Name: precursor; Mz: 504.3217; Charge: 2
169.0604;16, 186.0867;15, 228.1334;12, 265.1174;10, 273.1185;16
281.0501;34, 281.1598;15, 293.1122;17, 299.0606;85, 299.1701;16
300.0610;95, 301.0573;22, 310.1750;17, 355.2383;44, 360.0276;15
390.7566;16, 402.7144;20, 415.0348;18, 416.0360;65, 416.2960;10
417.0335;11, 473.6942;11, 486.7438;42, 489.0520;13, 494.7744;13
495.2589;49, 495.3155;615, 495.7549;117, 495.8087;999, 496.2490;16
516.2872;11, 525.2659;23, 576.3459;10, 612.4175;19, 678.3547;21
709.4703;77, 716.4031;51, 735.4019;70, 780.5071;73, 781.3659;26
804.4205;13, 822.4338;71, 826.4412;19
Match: QVAPPVLKR
Confidence in the match: very high, 99%
Other contenders: -
PTMs: none
Chemical formula: C46H82N14O11
Source protein: ER membrane protein complex subunit 1 (EMC1, Q8N766)
Position in protein: 613-621
Protein's organism: Homo sapiens
Observed mass: 1006.629 Da
Peak labels: 228.1334 = b2, 281.1598 = b3-H2O, 299.1701 = b3, 355.2383 = y6 2+, 390.7566 = y7 2+, 416.2960 = y3, 495.3155 = prec-H2O 2+, 495.8087 = prec-NH3 2+, 612.4175 = y5, 709.4703 = y6, 780.5071 = y7
Further peaks fit a co-eluting peptide: GQSPLSQKY [z=2] - 186.0867 = b2, 273.1185 = b3, 310.1750 = y2, 525.2659 = y4, 735.4019 = y6, 822.4338 = y7, 826.4412 = b8

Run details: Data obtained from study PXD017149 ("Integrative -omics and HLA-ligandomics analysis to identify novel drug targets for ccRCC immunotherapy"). Sample organism: Homo sapiens. The sample: material: tumor tissue; clinical group: clear cell renal cell carcinoma; extract: HLA class I peptides (W6/32 immunoprecipitation). Which protease was used? None; the peptides were measured undigested. Instrument: LTQ Orbitrap; fragmentation: CID.